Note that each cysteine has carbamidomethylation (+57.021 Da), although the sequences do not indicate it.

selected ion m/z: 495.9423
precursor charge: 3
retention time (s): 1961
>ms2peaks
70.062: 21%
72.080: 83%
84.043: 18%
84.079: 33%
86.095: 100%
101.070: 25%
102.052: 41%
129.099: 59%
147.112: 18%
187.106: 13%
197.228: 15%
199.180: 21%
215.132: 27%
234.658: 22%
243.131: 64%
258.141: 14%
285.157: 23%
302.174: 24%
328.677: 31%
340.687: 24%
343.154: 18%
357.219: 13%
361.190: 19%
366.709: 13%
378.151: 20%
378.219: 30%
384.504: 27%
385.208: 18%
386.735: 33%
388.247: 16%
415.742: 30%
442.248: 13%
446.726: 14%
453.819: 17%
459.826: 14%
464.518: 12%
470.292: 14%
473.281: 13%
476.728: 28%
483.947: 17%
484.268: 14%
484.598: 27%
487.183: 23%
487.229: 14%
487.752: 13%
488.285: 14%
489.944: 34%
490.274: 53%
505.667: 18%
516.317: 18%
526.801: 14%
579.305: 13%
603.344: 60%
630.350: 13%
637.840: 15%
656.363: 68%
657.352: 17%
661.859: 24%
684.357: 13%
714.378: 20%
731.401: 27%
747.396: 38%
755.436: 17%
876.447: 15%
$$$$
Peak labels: 72.08 (immonium V); 84.08 (immonium K-NH3); 86.10 (immonium L/I); 101.07 (immonium Q); 147.11 (y1); 258.14 (y2-NH3); 302.17 (y5^2+); 357.22 (b3); 378.22 (b7^2+); 415.74 (y7^2+); 442.25 (b8^2+); 470.29 (b4); 489.94 (parent-H2O^3+); 490.27 (parent-NH3^3+); 516.32 (y4); 603.34 (y5); 656.36 (b6); 661.86 (b12-NH3^2+); 714.38 (y6-NH3); 731.40 (y6); 755.44 (b7)
Rank 1: VKEIADVQSQIQK
Conf.: 0.90
Next best: none close
Bond coverage: 7 of 12
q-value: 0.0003
Protein: 65-kDa microtubule-associated protein 1 (L484_012448, W9R8X5)
Neutral mass: 1484.805 Da
Order not fixed by the main ion series: V1-E3, A5-D6, Q10-Q12

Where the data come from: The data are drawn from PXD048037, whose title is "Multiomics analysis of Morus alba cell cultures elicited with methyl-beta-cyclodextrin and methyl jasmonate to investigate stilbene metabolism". The sample under study is from Morus alba. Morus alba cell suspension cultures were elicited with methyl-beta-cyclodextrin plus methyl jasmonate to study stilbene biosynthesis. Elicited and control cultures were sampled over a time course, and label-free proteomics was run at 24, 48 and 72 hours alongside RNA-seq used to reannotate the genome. The sample: material: suspension culture cells; extract: total protein, phenol extraction, tryptic digest. Proteolytic enzyme: trypsin. The peptide ions were fragmented by CID; the mass spectrometer was 6550 iFunnel Q-TOF LC/MS.